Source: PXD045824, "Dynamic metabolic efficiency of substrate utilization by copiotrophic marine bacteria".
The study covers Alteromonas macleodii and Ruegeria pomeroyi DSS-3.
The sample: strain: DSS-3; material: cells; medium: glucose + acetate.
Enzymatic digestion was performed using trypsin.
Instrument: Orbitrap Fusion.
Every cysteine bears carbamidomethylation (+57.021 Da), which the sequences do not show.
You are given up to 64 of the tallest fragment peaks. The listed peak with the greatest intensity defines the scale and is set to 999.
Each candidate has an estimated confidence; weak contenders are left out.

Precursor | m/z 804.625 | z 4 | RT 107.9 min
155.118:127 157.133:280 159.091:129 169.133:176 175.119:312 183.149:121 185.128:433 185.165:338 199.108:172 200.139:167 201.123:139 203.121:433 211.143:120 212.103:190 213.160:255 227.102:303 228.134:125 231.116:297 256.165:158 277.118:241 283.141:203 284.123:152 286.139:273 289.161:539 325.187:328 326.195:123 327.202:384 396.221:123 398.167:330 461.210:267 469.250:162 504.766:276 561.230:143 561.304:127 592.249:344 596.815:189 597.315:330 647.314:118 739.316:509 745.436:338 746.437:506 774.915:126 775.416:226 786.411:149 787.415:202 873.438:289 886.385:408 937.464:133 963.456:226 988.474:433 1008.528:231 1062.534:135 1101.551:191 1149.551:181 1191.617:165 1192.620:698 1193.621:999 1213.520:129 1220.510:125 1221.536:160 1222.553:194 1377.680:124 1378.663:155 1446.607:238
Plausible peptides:
#1 IVNIGNQASDHTGVYTVPEGNYFFMGDNR (good)
Mods: none; Bond coverage: 10 of 28; Measured neutral mass: 3214.471 Da
Fragment assignments: 175.119 -> y1 | 185.165 -> a2 | 213.160 -> b2 | 284.123 -> int(PEG) | 289.161 -> y2 | 327.202 -> b3 | 398.167 -> int(PEGN) | 461.210 -> y4 | 561.230 -> int(PEGNY) | 592.249 -> y5 | 739.316 -> y6 | 886.385 -> y7 | 1220.510 -> y10 | 1446.607 -> y12